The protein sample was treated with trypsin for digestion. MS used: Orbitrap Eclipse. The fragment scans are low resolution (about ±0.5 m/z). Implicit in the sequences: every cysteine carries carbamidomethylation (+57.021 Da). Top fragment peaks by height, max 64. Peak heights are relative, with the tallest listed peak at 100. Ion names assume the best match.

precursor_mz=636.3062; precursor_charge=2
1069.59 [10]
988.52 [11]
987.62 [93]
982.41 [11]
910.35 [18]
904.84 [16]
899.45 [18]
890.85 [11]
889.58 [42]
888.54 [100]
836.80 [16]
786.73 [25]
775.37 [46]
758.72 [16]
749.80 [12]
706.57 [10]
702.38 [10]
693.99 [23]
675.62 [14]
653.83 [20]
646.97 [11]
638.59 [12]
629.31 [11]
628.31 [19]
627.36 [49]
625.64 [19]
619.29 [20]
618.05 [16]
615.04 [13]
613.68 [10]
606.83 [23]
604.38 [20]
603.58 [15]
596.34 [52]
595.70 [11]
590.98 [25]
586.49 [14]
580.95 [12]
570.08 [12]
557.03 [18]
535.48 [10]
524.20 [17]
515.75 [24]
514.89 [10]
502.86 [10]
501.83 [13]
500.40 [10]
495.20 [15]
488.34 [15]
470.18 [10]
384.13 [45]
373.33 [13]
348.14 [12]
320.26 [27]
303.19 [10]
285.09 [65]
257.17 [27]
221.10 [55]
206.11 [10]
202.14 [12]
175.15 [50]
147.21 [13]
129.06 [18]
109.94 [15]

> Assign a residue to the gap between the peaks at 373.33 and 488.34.
The gap is 115.01, which matches aspartate (D), residue mass 115.03.

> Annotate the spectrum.
175.15 = y1 +R; 373.33 = y3 +VV; 488.34 = y4 +D; 775.37 = y7 +GDD; 888.54 = y8 +I; 987.62 = y9 +V; 285.09 = b2 +M(ox)H; 384.13 = b3 +V; 899.45 = b8; 257.17 = a2 or y2-NH3; 627.36 = p-H2O²⁺; 109.94 = imm. H; 889.58 = y8 13C; 988.52 = y9 13C

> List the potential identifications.
M(ox)HVIGDDDVVR (0.99)

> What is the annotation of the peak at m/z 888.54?
The signal at m/z 888.54 is annotated y8: the last 8 residues (IGDDDVVR), charge 1+.

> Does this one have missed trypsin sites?
Zero.

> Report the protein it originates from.
Guanylate-binding protein (TGME49_310220, S8G3K6), residues 1175 to 1185.